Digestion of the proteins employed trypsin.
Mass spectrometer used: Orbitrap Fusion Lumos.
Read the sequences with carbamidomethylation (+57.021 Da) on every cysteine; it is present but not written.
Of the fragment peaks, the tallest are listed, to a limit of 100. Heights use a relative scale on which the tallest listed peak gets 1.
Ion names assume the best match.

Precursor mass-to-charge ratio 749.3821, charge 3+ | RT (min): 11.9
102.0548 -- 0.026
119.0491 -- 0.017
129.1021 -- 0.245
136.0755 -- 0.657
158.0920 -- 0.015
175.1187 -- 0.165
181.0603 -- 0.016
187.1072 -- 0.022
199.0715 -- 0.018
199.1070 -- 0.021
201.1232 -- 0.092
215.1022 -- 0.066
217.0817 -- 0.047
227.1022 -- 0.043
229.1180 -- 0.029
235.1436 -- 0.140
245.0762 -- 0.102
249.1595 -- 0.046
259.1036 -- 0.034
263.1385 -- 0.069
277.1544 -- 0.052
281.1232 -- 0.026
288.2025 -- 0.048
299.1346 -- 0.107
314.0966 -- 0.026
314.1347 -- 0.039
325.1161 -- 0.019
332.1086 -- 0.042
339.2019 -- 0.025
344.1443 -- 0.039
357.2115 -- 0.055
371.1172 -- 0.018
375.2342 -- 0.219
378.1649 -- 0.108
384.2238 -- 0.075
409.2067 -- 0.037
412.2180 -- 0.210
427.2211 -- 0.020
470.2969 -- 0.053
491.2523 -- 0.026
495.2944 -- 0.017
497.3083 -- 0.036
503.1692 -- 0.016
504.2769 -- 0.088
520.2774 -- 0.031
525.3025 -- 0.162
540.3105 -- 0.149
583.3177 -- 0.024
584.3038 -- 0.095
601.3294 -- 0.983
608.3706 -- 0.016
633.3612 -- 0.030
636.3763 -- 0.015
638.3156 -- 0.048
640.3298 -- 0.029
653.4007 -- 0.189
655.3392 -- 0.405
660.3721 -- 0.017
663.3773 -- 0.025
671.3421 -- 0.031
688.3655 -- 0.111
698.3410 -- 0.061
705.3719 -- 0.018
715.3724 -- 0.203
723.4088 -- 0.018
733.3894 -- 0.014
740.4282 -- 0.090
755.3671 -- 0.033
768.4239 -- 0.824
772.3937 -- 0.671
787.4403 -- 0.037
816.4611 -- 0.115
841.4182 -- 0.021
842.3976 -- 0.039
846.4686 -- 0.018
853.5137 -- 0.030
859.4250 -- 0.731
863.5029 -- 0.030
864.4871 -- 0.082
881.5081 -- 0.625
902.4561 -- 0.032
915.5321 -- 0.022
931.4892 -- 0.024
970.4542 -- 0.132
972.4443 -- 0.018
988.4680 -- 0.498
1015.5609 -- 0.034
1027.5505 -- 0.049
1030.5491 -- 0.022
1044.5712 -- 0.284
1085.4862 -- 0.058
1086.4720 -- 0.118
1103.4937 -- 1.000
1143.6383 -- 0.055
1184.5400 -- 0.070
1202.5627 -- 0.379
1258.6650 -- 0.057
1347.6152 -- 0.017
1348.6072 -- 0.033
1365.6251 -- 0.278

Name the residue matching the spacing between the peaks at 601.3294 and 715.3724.
The peaks are 114.0430 apart, matching asparagine (N) with residue mass 114.0429.

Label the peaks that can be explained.
E immonium at 102.05, Y immonium at 136.08, y1-NH3 at 158.09, y1 at 175.12, VD-CO internal at 187.11, ES-H2O internal at 199.07, PE-CO internal at 199.11, a2 at 201.12, VD internal at 215.10, ES internal at 217.08, PE internal at 227.10, b2 at 229.12, YV-CO internal at 235.14, DE internal at 245.08, LY-CO internal at 249.16, SGN internal at 259.10, YV internal at 263.14, LY internal at 277.15, PSN-H2O internal at 281.12, y2 at 288.20, PSN internal at 299.13, DES-H2O internal at 314.10, PES internal at 314.13, DES internal at 332.11, b3-H2O at 339.20, VDE internal at 344.14, b3 at 357.21, y3 at 375.23, YVD internal at 378.16, PSNI internal at 412.22, PESI internal at 427.22, LYVD internal at 491.25, y4 at 504.28, PSNIL internal at 525.30, y5-H2O at 583.32, y5-NH3 at 584.30, y5 at 601.33, b6-NH3 at 638.32, b6 at 655.34, PSNILY internal at 688.37, y6-NH3 at 698.34, y6 at 715.37, a7 at 740.43, y7-NH3 at 755.37, b7 at 768.42, y7 at 772.39, y8-H2O at 841.42, y8-NH3 at 842.40, a8 at 853.51, y8 at 859.43, b8-H2O at 863.50, b8-NH3 at 864.49, b8 at 881.51, y9-H2O at 970.45, y9 at 988.47, b9-NH3 at 1027.55, b9 at 1044.57, y10-H2O at 1085.49, y10-NH3 at 1086.47, y10 at 1103.49, b10 at 1143.64, y11 at 1202.56, b11 at 1258.67, y12-H2O at 1347.62, y12-NH3 at 1348.61, y12 at 1365.63

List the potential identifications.
1. DLKPSNILYVDESGNPESIR: 0.99

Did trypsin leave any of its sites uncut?
None present.